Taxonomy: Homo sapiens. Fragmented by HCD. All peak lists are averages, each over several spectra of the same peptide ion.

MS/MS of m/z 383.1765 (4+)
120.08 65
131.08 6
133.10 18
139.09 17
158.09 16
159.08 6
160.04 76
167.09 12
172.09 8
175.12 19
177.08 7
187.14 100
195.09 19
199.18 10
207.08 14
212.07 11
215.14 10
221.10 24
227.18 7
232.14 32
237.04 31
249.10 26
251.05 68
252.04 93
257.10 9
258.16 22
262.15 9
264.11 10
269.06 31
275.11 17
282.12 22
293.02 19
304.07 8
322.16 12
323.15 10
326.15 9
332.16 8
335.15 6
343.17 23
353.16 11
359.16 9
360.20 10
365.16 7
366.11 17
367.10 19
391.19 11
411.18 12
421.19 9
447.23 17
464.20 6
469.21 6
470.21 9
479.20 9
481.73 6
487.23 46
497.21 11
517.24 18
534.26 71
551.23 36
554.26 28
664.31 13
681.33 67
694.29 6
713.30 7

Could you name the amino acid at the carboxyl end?
Arginine, i.e. R.

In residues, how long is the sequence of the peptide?
The peptide is 15 residues long.

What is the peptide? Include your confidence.
SQHGSASGHFSSQGR [99%]

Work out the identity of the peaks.
- y5, 534.26
- y6, 681.33
- imm(F), 120.08
- b6-17, 551.23
- y2, 232.14
- y3-17, 343.17
- int(HGS), 282.12
- y1, 175.12
- y10^2+, 517.24
- y4, 447.23
- y1-17, 158.09
- y6-17, 664.31
- b3, 353.16
- b5, 497.21
- y3, 360.20
- int(HGS-18), 264.11
- int(QHG), 323.15
- b5-18, 479.20
- y3-17^2+, 172.09
- y6-18^2+, 332.16
- b3^2+, 177.08
- y9^2+, 481.73
- a5, 469.21
- b8-18, 694.29
- b3-18, 335.15

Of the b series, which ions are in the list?
b3 and b5.

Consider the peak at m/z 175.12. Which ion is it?
Assignment for m/z 175.12: y1, i.e. the last residue (R), charge 1+.

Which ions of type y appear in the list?
y1, y2, y3, y4, y5, y6, y9 and y10.

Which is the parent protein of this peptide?
Hornerin (HRNR, Q86YZ3), residues 829 to 843.